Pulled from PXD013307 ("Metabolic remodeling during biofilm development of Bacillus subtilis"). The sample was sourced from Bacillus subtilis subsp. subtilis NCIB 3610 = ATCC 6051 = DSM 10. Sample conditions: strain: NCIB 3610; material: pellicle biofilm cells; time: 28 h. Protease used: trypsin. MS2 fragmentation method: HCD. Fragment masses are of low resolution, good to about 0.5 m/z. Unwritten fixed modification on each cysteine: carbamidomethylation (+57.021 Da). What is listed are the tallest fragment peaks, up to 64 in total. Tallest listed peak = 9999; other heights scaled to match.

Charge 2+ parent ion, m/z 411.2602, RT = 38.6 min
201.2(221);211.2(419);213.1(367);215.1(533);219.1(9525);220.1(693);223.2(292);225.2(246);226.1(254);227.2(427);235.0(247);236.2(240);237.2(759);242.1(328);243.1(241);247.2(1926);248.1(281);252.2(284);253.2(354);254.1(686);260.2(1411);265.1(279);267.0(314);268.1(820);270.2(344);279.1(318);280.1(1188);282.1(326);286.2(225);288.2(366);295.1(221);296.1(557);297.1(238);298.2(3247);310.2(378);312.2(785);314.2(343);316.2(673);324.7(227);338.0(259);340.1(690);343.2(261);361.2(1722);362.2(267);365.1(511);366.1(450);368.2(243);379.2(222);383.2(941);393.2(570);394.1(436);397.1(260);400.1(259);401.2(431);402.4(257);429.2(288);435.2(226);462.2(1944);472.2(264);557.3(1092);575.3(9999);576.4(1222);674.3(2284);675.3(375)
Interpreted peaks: 260.2 [y(2)], 361.2 [y(3)], 462.2 [y(4)], 575.3 [y(5)], 674.3 [y(6)], 247.2 [b(2)], 242.1 [y(2)-H2O], 557.3 [y(5)-H2O], 219.1 [a(2)], 362.2 [y(3)+i], 576.4 [y(5)+i]
Candidates:
1. FVLTTLK [confident, 99%]
Molecular formula: C40H68N8O10 | Calculated monoisotopic mass: 820.5058 Da | Error: +0.0 ppm | Explained intensity: 57% | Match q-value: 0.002 | Organism: Bacillus subtilis | Neutral mass: 820.506 Da | Stretches of unproven order: L6-K7